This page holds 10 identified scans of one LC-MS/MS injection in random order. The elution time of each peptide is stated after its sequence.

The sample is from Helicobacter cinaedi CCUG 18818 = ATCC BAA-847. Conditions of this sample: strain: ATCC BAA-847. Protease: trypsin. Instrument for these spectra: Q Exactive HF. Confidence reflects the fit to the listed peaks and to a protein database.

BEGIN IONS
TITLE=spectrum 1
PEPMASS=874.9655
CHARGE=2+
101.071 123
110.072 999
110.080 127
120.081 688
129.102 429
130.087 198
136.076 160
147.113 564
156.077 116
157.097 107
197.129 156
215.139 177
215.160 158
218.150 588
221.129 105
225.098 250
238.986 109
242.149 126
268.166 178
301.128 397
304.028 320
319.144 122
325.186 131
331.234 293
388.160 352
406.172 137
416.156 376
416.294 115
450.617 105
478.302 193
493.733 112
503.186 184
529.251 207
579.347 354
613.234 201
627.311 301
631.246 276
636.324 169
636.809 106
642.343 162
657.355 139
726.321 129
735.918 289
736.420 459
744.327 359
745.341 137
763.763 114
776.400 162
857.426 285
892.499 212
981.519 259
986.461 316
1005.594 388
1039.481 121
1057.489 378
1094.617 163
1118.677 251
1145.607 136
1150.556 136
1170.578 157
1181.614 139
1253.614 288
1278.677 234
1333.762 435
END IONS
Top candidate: N(deam)YHSQILEAITFLAK, probability 98%
Peak annotations: Q immonium at 101.07; H immonium at 110.07; F immonium at 120.08; y1-H2O at 129.10; y1-NH3 at 130.09; Y immonium at 136.08; y1 at 147.11; IT-H2O internal at 197.13; IT internal at 215.14; y2 at 218.15; HS internal at 225.10; QI internal at 242.15; YH internal at 301.13; y3 at 331.23; a3 at 388.16; b3 at 416.16; y4 at 478.30; b8^2 at 493.73; b4 at 503.19; b9^2 at 529.25; y5 at 579.35; b5-H2O at 613.23; b11-H2O^2 at 627.31; b5 at 631.25; b11^2 at 636.32; b6-H2O at 726.32; y13^2 at 735.92; y13^2 isotope at 736.42; b6 at 744.33; b7 at 857.43; y8 at 892.50; b8 at 986.46; y9 at 1005.59; b9-H2O at 1039.48; b9 at 1057.49; y10 at 1118.68; b10 at 1170.58; b11-H2O at 1253.61; y12 at 1333.76
Retention time: 122.4 min

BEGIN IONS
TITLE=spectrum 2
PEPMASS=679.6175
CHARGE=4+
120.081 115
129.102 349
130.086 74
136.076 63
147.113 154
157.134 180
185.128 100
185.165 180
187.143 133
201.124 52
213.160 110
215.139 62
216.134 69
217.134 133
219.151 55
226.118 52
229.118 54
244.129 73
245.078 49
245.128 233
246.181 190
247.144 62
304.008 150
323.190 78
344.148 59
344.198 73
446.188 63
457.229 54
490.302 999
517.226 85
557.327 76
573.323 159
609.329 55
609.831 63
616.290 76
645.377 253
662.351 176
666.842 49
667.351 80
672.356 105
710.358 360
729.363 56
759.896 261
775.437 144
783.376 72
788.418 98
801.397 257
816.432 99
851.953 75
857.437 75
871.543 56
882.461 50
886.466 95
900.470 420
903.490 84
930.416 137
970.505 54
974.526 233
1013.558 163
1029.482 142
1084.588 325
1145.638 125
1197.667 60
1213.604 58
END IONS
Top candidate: SKVELN(deam)EVLAIVSDDKAQIGDPFVK, probability 98%
Peak annotations: F immonium at 120.08; y1-H2O at 129.10; y1-NH3 at 130.09; y1 at 147.11; LA-CO internal at 157.13; LA internal at 185.13; VL-CO internal at 185.17; VE-CO internal at 201.12; VL internal at 213.16; b2 at 216.13; PF-CO internal at 217.13; FV-CO internal at 219.15; VE internal at 229.12; DK internal at 244.13; N(deam)E internal at 245.08; PF internal at 245.13; y2 at 246.18; FV internal at 247.14; N(deam)EV internal at 344.15; PFV internal at 344.20; SDDK internal at 446.19; VELN(deam) internal at 457.23; y4 at 490.30; b5 at 557.33; y11^2 at 609.33; y11^2 isotope at 609.83; y6 at 662.35; y12^2 at 666.84; b6 at 672.36; y13^2 at 710.36; y14^2 at 759.90; y7 at 775.44; b7 at 801.40; y15^2 at 816.43; y16^2 at 851.95; b8-H2O at 882.46; y8-NH3 at 886.47; b8 at 900.47; y8 at 903.49; y9 at 974.53; b9 at 1013.56; b10 at 1084.59; b11 at 1197.67
Retention time: 117.5 min

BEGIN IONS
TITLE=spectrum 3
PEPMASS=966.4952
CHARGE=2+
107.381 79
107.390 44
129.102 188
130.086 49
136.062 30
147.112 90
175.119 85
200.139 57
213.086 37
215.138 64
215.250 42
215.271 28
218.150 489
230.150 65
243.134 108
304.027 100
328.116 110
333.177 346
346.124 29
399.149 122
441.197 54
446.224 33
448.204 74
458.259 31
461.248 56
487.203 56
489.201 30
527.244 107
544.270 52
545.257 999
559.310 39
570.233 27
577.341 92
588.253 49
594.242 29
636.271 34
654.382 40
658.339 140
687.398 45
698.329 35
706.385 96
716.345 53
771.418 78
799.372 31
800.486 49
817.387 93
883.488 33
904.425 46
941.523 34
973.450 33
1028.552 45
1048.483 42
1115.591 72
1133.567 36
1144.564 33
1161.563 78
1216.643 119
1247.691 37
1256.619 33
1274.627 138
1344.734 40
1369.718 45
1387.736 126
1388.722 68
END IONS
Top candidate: LEEDTKTSSGIIIPDN(deam)AK, probability 99%
Peak annotations: y1-H2O at 129.10; y1-NH3 at 130.09; y1 at 147.11; y2-H2O at 200.14; PD internal at 213.09; a2 at 215.14; y2 at 218.15; TK internal at 230.15; b2 at 243.13; PDN(deam) internal at 328.12; y3 at 333.18; EDT internal at 346.12; PDN(deam)A internal at 399.15; IPDN(deam) internal at 441.20; DTKT internal at 446.22; y4 at 448.20; b4 at 487.20; y5-H2O at 527.24; y5 at 545.26; b5-H2O at 570.23; b5 at 588.25; y6 at 658.34; b6-H2O at 698.33; b6 at 716.35; y7 at 771.42; b7-H2O at 799.37; b7 at 817.39; b8 at 904.43; y9 at 941.52; b9-H2O at 973.45; y10 at 1028.55; b10 at 1048.48; y11 at 1115.59; a11 at 1133.57; b11 at 1161.56; y12 at 1216.64; y13 at 1344.73; b13-H2O at 1369.72; b13 at 1387.74
Retention time: 67.0 min

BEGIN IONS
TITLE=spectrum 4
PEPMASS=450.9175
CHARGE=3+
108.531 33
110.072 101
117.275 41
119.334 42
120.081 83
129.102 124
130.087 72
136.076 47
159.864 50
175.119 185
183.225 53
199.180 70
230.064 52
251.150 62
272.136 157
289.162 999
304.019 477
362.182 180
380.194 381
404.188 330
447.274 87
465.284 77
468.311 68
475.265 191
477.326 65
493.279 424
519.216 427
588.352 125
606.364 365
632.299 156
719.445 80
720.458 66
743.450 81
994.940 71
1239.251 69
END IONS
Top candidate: ELHIILLDN(deam)NR, probability 99%
Peak annotations: H immonium at 110.07; y1 at 175.12; LH internal at 251.15; y2-NH3 at 272.14; y2 at 289.16; b3-H2O at 362.18; b3 at 380.19; y3 at 404.19; a4 at 465.28; b4-H2O at 475.27; b4 at 493.28; y4 at 519.22; b5-H2O at 588.35; b5 at 606.36; y5 at 632.30; b6 at 719.45
Retention time: 94.8 min

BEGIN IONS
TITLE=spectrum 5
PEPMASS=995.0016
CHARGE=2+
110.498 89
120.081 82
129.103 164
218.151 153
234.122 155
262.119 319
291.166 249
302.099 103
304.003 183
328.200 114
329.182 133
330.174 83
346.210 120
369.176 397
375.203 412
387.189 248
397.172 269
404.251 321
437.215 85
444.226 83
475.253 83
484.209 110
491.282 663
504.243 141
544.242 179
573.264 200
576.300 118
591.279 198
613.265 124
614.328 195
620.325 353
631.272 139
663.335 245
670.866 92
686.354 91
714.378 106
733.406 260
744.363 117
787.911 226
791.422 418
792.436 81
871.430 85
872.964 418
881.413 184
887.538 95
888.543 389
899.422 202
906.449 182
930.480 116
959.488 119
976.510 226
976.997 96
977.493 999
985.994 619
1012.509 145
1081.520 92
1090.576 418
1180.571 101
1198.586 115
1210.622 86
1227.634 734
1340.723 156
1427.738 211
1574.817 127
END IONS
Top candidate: EN(deam)GIFSIHLADKSTEQAK, probability 99%
Peak annotations: F immonium at 120.08; y1-H2O at 129.10; y2 at 218.15; b3 at 302.10; y3-H2O at 328.20; y3-NH3 at 329.18; y3 at 346.21; b4-H2O at 397.17; HLAD internal at 437.22; y4 at 475.25; b5-H2O at 544.24; y5 at 576.30; b11-NH3^2 at 591.28; y11^2 at 614.33; b6-H2O at 631.27; y6 at 663.34; y12^2 at 670.87; y13^2 at 714.38; b7-H2O at 744.36; y14^2 at 787.91; y7 at 791.42; a8 at 871.43; y16^2 at 872.96; b8-H2O at 881.41; b8 at 899.42; y8 at 906.45; y17^2 at 930.48; y9-H2O at 959.49; y9 at 977.49; prec-H2O^2 at 985.99; b9 at 1012.51; y10 at 1090.58; b11-H2O at 1180.57; b11 at 1198.59; y11-NH3 at 1210.62; y11 at 1227.63; y12 at 1340.72; y13 at 1427.74; y14 at 1574.82
Retention time: 78.3 min

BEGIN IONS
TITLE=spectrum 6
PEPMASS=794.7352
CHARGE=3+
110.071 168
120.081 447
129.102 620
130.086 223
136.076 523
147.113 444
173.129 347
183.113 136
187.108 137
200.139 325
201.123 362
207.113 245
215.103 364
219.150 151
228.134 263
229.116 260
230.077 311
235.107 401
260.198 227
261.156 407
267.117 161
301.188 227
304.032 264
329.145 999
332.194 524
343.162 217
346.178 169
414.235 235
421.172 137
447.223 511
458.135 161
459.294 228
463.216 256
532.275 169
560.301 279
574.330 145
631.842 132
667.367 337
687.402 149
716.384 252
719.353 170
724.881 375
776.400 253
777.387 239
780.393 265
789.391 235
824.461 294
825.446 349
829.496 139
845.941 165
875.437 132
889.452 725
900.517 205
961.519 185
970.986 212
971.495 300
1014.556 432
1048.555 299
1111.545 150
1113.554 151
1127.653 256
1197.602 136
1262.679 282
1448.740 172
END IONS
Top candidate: VDNLYSIEN(deam)ATLSHHLDQALK, probability 99%
Peak annotations: H immonium at 110.07; y1-H2O at 129.10; y1-NH3 at 130.09; Y immonium at 136.08; y1 at 147.11; SI-CO internal at 173.13; SI-H2O internal at 183.11; a2 at 187.11; NL-CO internal at 200.14; SI internal at 201.12; b2 at 215.10; NL internal at 228.13; LD internal at 229.12; DN internal at 230.08; y2 at 260.20; b3 at 329.15; DNL internal at 343.16; y4 at 459.29; y5 at 574.33; y11^2 at 631.84; y12^2 at 667.37; y6 at 687.40; y13^2 at 724.88; y14-H2O^2 at 780.39; y14^2 at 789.39; y7 at 824.46; y15^2 at 845.94; y16^2 at 889.45; y8 at 961.52; y17^2 at 970.99; y17^2 isotope at 971.50; y9 at 1048.56; y11 at 1262.68; y13 at 1448.74
Retention time: 97.0 min

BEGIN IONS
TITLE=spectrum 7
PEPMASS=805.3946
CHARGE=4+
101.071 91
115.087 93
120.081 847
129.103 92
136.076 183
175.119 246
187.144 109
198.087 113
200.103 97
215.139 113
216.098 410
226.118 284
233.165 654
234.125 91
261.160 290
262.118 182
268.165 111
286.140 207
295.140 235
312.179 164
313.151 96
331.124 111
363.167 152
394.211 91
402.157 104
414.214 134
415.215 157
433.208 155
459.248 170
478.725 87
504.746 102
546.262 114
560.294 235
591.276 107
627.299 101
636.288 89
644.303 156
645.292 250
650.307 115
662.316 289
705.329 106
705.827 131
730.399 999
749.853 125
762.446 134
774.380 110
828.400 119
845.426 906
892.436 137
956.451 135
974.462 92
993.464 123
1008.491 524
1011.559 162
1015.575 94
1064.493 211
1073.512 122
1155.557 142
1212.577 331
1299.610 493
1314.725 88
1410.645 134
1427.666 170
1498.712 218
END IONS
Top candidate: LFNTDAPQSVTNFATLAQSGFYN(deam)GLTFHR, probability 99%
Peak annotations: Q immonium at 101.07; F immonium at 120.08; Y immonium at 136.08; y1 at 175.12; TL-CO internal at 187.14; NT-H2O internal at 198.09; AQ internal at 200.10; TL internal at 215.14; NT internal at 216.10; PQ internal at 226.12; a2 at 233.17; FN-CO internal at 234.13; b2 at 261.16; FN internal at 262.12; N(deam)GL internal at 286.14; PQS-H2O internal at 295.14; y2 at 312.18; PQS internal at 313.15; NTD internal at 331.12; FNT internal at 363.17; y7-H2O^2 at 414.21; y3 at 459.25; y8^2 at 504.75; y4 at 560.29; b5 at 591.28; b6-H2O at 644.30; b6-NH3 at 645.29; y11^2 at 650.31; b6 at 662.32; y12-H2O^2 at 705.33; y12-NH3^2 at 705.83; y6 at 730.40; y13^2 at 749.85; y7-NH3 at 828.40; y7 at 845.43; y16^2 at 892.44; b9-H2O at 956.45; b9 at 974.46; y8 at 1008.49; b10 at 1073.51; y9 at 1155.56; y10 at 1212.58; y11 at 1299.61; y12-NH3 at 1410.65; y12 at 1427.67; y13 at 1498.71
Retention time: 119.3 min

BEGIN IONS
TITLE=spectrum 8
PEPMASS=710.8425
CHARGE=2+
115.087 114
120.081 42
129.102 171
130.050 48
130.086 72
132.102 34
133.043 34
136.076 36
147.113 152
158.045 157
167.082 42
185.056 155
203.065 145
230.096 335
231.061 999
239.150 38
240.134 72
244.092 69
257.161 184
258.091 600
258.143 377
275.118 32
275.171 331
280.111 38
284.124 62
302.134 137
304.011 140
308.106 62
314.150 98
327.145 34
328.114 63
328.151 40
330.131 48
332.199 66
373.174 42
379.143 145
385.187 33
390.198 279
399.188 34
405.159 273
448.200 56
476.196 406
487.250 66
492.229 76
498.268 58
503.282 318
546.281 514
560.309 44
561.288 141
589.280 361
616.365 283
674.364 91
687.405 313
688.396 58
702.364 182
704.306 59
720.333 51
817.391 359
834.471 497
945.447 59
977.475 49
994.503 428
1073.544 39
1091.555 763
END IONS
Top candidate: N(deam)DVPC(cam)FALLDQK, probability 98%
Peak annotations: F immonium at 120.08; y1-H2O at 129.10; y1-NH3 at 130.09; C(cam) immonium at 133.04; y1 at 147.11; a2 at 203.07; PC(cam)-CO internal at 230.10; b2 at 231.06; DQ internal at 244.09; y2-H2O at 257.16; PC(cam) internal at 258.09; y2-NH3 at 258.14; y2 at 275.17; C(cam)F-CO internal at 280.11; a3 at 302.13; C(cam)F internal at 308.11; b3 at 330.13; FAL internal at 332.20; y3-NH3 at 373.17; C(cam)FA internal at 379.14; y3 at 390.20; PC(cam)F internal at 405.16; PC(cam)FA internal at 476.20; C(cam)FAL internal at 492.23; y4 at 503.28; y9^2 at 546.28; PC(cam)FAL internal at 589.28; y5 at 616.37; y6 at 687.41; PC(cam)FALL internal at 702.36; y7 at 834.47; y8-NH3 at 977.48; y8 at 994.50; y9-H2O at 1073.54; y9 at 1091.56
Retention time: 114.4 min

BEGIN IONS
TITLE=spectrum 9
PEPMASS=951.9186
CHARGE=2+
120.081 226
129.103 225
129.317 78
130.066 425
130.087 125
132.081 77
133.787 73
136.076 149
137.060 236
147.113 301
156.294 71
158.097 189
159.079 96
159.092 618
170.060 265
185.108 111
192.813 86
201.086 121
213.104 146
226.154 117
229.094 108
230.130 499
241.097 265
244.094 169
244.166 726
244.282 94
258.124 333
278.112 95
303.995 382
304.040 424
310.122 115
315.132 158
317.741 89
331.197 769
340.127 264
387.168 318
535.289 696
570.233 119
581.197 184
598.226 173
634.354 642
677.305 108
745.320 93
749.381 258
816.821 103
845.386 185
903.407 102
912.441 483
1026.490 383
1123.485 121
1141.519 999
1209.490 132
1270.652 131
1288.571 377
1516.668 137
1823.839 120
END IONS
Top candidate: WAENNFN(deam)NYDVGFSPK, probability 95%
Peak annotations: F immonium at 120.08; y1-H2O at 129.10; y1-NH3 at 130.09; Y immonium at 136.08; y1 at 147.11; W immonium at 159.09; AE internal at 201.09; y2-H2O at 226.15; NN internal at 229.09; a2 at 230.13; EN internal at 244.09; y2 at 244.17; b2 at 258.12; NY internal at 278.11; AEN internal at 315.13; y3 at 331.20; b3 at 387.17; y5 at 535.29; b5-NH3 at 598.23; y6 at 634.35; y7 at 749.38; y8 at 912.44; y9 at 1026.49; y10 at 1141.52; y11 at 1288.57; y13 at 1516.67
Retention time: 100.0 min

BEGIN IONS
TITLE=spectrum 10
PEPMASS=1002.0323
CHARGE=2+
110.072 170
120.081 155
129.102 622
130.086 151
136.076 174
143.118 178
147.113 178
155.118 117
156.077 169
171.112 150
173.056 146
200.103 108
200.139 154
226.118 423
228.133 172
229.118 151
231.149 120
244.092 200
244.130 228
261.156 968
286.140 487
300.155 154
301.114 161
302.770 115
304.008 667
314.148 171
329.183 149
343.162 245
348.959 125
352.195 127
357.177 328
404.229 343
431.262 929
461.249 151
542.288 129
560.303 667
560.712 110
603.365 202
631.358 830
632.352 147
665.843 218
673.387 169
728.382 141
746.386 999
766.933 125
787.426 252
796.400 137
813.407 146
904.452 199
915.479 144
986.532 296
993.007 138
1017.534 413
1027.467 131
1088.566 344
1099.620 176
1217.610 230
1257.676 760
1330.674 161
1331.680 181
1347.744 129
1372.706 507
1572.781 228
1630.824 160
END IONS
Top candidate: KGFAGGLN(deam)GTLAQNIEGINK, probability 99%
Peak annotations: F immonium at 120.08; y1-H2O at 129.10; y1-NH3 at 130.09; GL-CO internal at 143.12; y1 at 147.11; GL internal at 171.11; N(deam)G internal at 173.06; AQ internal at 200.10; NI-CO internal at 200.14; NI internal at 228.13; LN(deam) internal at 229.12; y2-NH3 at 244.13; y2 at 261.16; GLN(deam) internal at 286.14; IEG internal at 300.16; AQN internal at 314.15; GGLN(deam) internal at 343.16; NIE internal at 357.18; b4 at 404.23; y4 at 431.26; b5 at 461.25; y5-H2O at 542.29; y5 at 560.30; a7 at 603.37; b7 at 631.36; b14^2 at 665.84; y6 at 673.39; b8-H2O at 728.38; b8 at 746.39; y7 at 787.43; b10 at 904.45; y8 at 915.48; y9 at 986.53; b11 at 1017.53; b12 at 1088.57; y10 at 1099.62; y12 at 1257.68; b14 at 1330.67; b14 isotope at 1331.68; y13 at 1372.71; b16 at 1572.78
Retention time: 94.5 min